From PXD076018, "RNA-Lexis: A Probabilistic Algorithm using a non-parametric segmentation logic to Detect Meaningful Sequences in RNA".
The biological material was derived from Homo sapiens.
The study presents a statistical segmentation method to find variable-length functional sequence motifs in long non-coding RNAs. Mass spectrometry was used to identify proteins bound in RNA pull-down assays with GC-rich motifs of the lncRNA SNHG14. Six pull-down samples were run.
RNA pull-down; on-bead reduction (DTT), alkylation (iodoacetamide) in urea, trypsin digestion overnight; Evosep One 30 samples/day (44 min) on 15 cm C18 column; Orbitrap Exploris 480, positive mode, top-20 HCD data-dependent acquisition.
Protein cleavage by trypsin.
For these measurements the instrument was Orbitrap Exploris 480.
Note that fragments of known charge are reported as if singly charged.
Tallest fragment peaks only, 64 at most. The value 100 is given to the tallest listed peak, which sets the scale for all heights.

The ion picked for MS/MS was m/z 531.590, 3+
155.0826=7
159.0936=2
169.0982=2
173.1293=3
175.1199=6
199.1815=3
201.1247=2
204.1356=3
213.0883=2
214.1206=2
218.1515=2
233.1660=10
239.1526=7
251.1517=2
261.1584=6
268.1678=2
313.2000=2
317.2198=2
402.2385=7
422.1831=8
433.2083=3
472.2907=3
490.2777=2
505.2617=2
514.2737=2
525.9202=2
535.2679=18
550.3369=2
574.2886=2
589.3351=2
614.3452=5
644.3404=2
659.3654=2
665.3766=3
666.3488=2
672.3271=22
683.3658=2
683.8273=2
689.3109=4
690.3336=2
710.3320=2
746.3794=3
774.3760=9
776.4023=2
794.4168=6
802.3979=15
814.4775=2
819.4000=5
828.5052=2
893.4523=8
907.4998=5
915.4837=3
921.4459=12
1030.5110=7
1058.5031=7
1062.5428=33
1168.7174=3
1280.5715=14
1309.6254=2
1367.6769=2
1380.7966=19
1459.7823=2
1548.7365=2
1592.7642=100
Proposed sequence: [Carbamidomethyl]-VRPGFC[Carbamidomethyl]FHLC[Carbamidomethyl]SR [70%]
Measured neutral mass: 1591.748 Da
Marked peaks:
mz,ion
175.1199,y1+
313.2000,b2+
422.1831,y3+
525.9202,precursor-NH3+++
535.2679,y4+
614.3452,b5+
672.3271,y5+
710.3320,y11-NH3++
746.3794,a6+
774.3760,b6+
819.4000,y6+
893.4523,a7+
921.4459,b7+
1030.5110,a8+
1058.5031,b8+
1280.5715,y10+
1592.7642,precursor+